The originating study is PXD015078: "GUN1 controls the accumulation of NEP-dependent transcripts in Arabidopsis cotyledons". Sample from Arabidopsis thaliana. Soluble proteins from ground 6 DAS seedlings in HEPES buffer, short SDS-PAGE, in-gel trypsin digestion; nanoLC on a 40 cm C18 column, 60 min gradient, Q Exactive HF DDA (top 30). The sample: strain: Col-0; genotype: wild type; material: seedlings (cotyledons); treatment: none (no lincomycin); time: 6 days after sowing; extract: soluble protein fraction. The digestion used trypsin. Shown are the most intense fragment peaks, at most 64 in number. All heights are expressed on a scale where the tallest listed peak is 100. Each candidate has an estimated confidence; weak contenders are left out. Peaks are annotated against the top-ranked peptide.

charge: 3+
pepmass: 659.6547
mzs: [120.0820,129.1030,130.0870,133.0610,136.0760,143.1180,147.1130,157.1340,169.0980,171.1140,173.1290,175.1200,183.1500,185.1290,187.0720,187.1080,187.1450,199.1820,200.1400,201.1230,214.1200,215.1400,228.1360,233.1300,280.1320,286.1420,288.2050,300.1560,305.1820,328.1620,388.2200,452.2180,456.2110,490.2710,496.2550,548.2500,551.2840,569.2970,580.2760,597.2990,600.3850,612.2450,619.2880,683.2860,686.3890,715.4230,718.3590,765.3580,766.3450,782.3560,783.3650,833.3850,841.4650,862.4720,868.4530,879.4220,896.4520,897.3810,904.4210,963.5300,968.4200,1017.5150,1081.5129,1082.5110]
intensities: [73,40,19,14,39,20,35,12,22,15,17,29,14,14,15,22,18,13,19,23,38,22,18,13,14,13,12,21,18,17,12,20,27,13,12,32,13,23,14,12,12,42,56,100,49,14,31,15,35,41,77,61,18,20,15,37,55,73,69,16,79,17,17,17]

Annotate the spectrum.
129.1030 y1-H2O
130.0870 y1-NH3
143.1180 VA-CO internal
147.1130 y1
157.1340 IA-CO internal
169.0980 PA internal
171.1140 VA internal
185.1290 IA internal
187.0720 GE internal
214.1200 b2
286.1420 ADV internal
300.1560 GEI internal
305.1820 y3
328.1620 b3
388.2200 y4-CH4SO
452.2180 y4
456.2110 PATGE internal
496.2550 b5
548.2500 y5-CH4SO
569.2970 PATGEI internal
580.2760 b6-NH3
597.2990 b6
612.2450 y5
619.2880 y6-CH4SO
683.2860 y6
718.3590 y7-CH4SO
765.3580 b8-H2O
766.3450 b8-NH3
782.3560 y7
783.3650 b8
833.3850 y8-CH4SO
868.4530 a9
879.4220 b9-NH3
896.4520 b9
897.3810 y8
904.4210 y9-CH4SO
968.4200 y9
1081.5129 y10
1082.5110 y10 13C

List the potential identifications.
1. VNNPATGEIIADVAC(cam)M(ox)GTK | firm